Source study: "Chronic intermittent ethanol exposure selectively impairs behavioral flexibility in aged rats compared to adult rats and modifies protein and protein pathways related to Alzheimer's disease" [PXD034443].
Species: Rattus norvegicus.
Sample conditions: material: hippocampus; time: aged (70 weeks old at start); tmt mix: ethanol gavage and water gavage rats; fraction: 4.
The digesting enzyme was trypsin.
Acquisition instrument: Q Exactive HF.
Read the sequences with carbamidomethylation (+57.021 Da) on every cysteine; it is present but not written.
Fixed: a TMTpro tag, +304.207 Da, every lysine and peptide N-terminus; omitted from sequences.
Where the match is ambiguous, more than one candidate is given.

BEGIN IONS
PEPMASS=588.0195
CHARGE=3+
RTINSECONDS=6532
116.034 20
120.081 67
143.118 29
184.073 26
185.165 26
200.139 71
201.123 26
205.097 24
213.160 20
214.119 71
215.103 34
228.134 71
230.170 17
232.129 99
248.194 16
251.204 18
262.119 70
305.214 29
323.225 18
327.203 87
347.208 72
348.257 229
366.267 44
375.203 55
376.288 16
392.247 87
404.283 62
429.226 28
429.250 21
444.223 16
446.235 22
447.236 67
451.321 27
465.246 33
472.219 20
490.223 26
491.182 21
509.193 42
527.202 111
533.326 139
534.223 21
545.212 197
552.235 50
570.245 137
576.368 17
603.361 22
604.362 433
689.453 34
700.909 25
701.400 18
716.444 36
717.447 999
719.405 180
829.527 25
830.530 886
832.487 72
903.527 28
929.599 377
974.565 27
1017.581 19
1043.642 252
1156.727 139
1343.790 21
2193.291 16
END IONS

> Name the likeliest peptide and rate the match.
VEAILVNIFGGIVN
Match probability: 0.99
Close rivals: nothing close

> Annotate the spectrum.
116.03 -> y1-NH3 | 120.08 -> F immonium | 185.17 -> int(LV-CO) | 200.14 -> int(NI-CO) | 205.10 -> int(FG) | 213.16 -> int(LV) | 214.12 -> y2-H2O | 215.10 -> y2-NH3 | 228.13 -> int(NI) | 232.13 -> y2 | 262.12 -> int(FGG) | 305.21 -> whole tag | 327.20 -> y3-H2O | 375.20 -> int(NIF) | 376.29 -> a1 | 404.28 -> b1 | 533.33 -> b2 | 576.37 -> a3 | 604.36 -> b3 | 689.45 -> a4 | 717.45 -> b4 | 719.41 -> y7 | 830.53 -> b5 | 929.60 -> b6 | 1043.64 -> b7 | 1156.73 -> b8 | 1343.79 -> b10-NH3

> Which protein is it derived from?
Succinate--CoA ligase [GDP-forming] subunit beta, mitochondrial (Suclg2, A0A8I6AHY6), residues 365 to 378.

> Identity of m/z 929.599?
It is b6 at m/z 929.599: the first 6 residues (VEAILV), charge 1+.

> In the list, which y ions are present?
y2 and y7.

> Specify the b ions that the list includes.
b1, b2, b3, b4, b5, b6, b7 and b8.